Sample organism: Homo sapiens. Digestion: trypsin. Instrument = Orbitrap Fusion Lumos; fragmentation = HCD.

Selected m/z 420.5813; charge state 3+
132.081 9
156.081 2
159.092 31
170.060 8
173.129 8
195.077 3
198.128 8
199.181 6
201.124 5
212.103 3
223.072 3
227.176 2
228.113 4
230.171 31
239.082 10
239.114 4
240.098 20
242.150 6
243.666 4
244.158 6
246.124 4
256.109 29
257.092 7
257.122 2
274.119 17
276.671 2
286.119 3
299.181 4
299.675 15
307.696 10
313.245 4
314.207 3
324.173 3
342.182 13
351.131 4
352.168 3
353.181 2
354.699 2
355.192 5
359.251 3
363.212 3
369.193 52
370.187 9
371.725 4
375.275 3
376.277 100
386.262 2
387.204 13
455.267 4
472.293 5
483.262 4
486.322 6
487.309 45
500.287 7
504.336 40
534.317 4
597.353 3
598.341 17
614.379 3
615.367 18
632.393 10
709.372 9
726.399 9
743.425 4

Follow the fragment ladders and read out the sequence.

Charge 3+ and m/z 420.5813 put the neutral mass of the precursor at 1258.722 Da.

y ions: C-terminus first, starting mass water plus a proton (19.018):
y1 376.277: +357.259 = K(+229.16)
y2 504.336: +128.059 = Q
y3 632.393: +128.057 = Q
From the last y ion to the whole peptide (MH+): 627.34 = a gap of unknown composition

b ladder, starting at 1.007 for a proton, read from the N-terminus:
b2 274.119: +273.112 = perhaps C(+57.02) + L/I, or S + W (order unknown)
b3 387.204: +113.085 = L/I
b4 500.287: +113.083 = L/I

Joining the ladders at b 500.287 and y 632.393: 128.06 = Q

Together the steps give {273.112}LLQQQK[TMT6plex], with each open stretch written as its mass. Read L as L or I.

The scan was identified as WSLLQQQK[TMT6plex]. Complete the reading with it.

Gap 273.112 -> WS (273.111)
Its calculated mass is 1258.724 Da, and the precursor gives 1258.722.

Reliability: 0.99
Fragment assignments: 376.28 [y1]; 504.34 [y2]; 632.39 [y3]; 274.12 [b2]; 387.20 [b3]; 500.29 [b4]; 359.25 [y1-NH3]; 486.32 [y2-H2O]; 487.31 [y2-NH3]; 244.16 [y2-NH3++]; 615.37 [y3-NH3]; 743.43 [y4-NH3]; 256.11 [b2-H2O]; 369.19 [b3-H2O]; 246.12 [a2]; 472.29 [a4]; 173.13 [internal SL-CO]; 199.18 [internal LL-CO]; 201.12 [internal SL]; 227.18 [internal LL]; 242.15 [internal LQ]; 314.21 [internal SLL]; 159.09 [W immonium]; 230.17 [cleaved tag]